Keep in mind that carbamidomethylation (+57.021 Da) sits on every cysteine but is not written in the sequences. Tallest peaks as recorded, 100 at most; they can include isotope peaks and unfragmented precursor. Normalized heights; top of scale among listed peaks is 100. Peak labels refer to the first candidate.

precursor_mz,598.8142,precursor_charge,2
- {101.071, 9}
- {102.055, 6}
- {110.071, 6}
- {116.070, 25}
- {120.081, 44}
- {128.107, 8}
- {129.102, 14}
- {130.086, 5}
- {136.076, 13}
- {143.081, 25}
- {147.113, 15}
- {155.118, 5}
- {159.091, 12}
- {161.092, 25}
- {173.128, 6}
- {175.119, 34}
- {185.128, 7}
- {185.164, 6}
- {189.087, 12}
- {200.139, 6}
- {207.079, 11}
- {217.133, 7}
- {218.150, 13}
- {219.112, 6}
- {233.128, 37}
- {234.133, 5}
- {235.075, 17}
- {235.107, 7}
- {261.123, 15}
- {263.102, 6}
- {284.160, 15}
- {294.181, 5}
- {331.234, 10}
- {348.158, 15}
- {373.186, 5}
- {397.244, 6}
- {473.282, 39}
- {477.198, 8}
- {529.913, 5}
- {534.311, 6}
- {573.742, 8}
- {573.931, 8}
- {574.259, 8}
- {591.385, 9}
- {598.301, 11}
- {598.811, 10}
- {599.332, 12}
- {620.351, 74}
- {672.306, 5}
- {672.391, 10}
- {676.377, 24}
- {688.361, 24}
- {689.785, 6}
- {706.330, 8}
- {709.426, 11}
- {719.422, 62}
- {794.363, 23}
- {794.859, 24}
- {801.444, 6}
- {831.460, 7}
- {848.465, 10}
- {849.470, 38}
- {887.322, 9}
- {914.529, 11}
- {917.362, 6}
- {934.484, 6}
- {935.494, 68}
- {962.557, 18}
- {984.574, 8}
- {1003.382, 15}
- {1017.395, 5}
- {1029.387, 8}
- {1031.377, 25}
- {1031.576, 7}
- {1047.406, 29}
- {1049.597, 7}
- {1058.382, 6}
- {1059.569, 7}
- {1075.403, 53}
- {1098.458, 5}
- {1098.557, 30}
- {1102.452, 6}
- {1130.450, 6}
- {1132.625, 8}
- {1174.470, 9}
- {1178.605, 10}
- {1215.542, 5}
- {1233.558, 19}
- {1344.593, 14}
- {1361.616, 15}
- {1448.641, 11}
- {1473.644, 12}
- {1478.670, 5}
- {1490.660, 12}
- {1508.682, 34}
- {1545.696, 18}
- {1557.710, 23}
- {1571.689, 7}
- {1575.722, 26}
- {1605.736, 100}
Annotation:
147.113	y1
218.150	y2
331.234	y3
591.385	y5
849.470	y7
962.557	y8
235.075	b2
348.158	b3
477.198	b4
129.102	y1-H2O
130.086	y1-NH3
200.139	y2-H2O
831.460	y7-H2O
1031.576	y9-H2O
284.160	b3-CH4SO
207.079	a2
598.811	prec(2+)
102.055	imm. E
120.081	imm. F
Possible sequences:
1. M[Oxidation]SLEEFLLAK (90%)
Molecular formula: C54H89N11O17S | Error: -1.7 ppm | Intensity explained: 17% | Backbone bonds with an ion: 7 of 9 | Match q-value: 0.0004

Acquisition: The material is from Nicotiana benthamiana. Sample conditions: material: leaf nuclear fractions and isolated Cajal bodies; extract: fluorescence-activated sorted nuclei and particles, crosslink reversed; method: label-free, Orbitrap Exploris 480, top20 HCD; pooled peak list. Peptides were generated by digestion with trypsin. Peaks come from MaxQuant's processed lists, in which most multiply charged fragments are given as 1+.